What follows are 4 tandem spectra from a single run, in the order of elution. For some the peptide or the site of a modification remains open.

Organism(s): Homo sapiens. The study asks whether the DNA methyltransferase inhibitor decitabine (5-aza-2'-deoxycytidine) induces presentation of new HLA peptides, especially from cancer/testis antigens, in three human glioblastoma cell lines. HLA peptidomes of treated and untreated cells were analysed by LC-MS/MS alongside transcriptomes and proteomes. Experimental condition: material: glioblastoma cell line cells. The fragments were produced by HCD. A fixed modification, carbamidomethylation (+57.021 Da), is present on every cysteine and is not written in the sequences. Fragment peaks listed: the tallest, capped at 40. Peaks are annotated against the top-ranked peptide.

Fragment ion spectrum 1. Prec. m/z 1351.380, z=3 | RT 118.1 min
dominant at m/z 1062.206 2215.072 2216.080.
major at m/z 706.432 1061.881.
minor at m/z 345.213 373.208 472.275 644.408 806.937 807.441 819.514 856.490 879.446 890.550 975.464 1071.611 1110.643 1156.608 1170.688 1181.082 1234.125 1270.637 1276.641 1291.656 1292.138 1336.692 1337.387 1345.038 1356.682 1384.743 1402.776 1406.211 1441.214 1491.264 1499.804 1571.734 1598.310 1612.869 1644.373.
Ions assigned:
y(6) 644.41
y(8) +PD 856.49
y(10) +SK 1071.61
y(11) +V 1170.69
y(14) +DVD 1499.80
y(15) +I 1612.87
y(15)++ 806.94
y(33)+++ 1270.64
b(7) 879.45
b(21)++ 1276.64
b(24)++ +DVD 1441.21
b(27)++ +VSK 1598.31
precursor-H2O+++ 1345.04
y(15)++ M+1 807.44
Assignment: KLHEEEIQELQAQIQEQHVQIDVDVSKPDLTAALR as its M+1 isotope
ID confidence: low, 60%
Other contenders: another sequence or form (low, 40%)

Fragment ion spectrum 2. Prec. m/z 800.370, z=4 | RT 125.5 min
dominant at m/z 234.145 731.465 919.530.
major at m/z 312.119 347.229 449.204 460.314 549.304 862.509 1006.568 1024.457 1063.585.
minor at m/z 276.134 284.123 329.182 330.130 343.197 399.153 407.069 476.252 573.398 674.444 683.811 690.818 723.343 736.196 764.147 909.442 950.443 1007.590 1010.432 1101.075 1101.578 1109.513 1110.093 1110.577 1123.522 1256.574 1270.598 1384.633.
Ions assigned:
y(2) +SK 234.15
y(3) +I 347.23
y(4) +L 460.31
y(5) +L 573.40
y(6) +T 674.44
y(7) +G 731.47
y(8) +M 862.51
y(9) +G 919.53
y(10) +S 1006.57
y(11) +G 1063.59
y(23)-H2O++ 1101.08
FQ internal 276.13
QLT internal 343.20
y(23)-H2O++ M+1 1101.58
Assignment: SESCDCLQGFQLTHSLGGGTGSGMGTLLISK
ID confidence: high, 90%

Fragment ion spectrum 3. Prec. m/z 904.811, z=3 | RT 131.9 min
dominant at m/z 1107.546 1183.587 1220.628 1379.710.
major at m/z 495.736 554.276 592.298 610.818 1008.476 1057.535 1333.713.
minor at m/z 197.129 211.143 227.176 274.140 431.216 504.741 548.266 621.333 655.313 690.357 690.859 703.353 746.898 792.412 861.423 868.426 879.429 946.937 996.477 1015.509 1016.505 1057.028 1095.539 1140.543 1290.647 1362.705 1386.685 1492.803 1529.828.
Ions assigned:
y(7) 655.31
y(9) +NV 868.43
y(12) +PAF 1183.59
y(12)++ 592.30
y(14) +PV 1379.71
y(14)++ 690.36
y(15) +L 1492.80
y(15)++ 746.90
b(6) 621.33
b(9) +GNS 879.43
b(10) +E 1008.48
b(10)++ 504.74
b(11) +V 1107.55
b(11)++ 554.28
b(12) +I 1220.63
b(12)++ 610.82
b(13) +L 1333.71
b(15) +PV 1529.83
b(9)-H2O 861.42
b(9)-H2O++ 431.22
b(10)-H2O++ 495.74
PV internal 197.13
LP internal 211.14
IL internal 227.18
y(14)++ M+1 690.86
Assignment: HIADLAGNSEVILPVPAFNVINGGSHA
ID confidence: high, 90%

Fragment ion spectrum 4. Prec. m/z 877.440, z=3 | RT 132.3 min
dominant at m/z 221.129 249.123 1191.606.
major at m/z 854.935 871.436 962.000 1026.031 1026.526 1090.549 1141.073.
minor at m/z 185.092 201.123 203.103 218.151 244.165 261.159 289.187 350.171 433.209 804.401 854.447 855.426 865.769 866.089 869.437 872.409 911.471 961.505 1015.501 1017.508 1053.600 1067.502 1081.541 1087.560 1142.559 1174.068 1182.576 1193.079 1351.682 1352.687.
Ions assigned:
y(2) +AK 218.15
y(3) +A 289.19
y(14)++ 804.40
y(15)++ +T 854.94
y(16)++ +I 911.47
y(17)++ +T 962.00
y(18)++ +E 1026.53
y(19)++ +Q 1090.55
y(20)++ +T 1141.07
y(21)++ +T 1191.61
b(2) +TF 249.12
b(3) +T 350.17
y(2)-NH3 201.12
y(18)-H2O++ 1017.51
y(19)-H2O++ 1081.54
b(4)-H2O 433.21
a(2) 221.13
precursor-H2O+++ 871.44
TT-H2O internal 185.09
TT internal 203.10
FL internal 261.16
Assignment: TFTTQETITN[Deamidated]AETAKEWFLQAAK
ID confidence: low, 50%
Other contenders: TFTTQETITNAETAKEWFLQ[Deamidated]AAK (low, 40%)
Same sequence; the site is what is uncertain.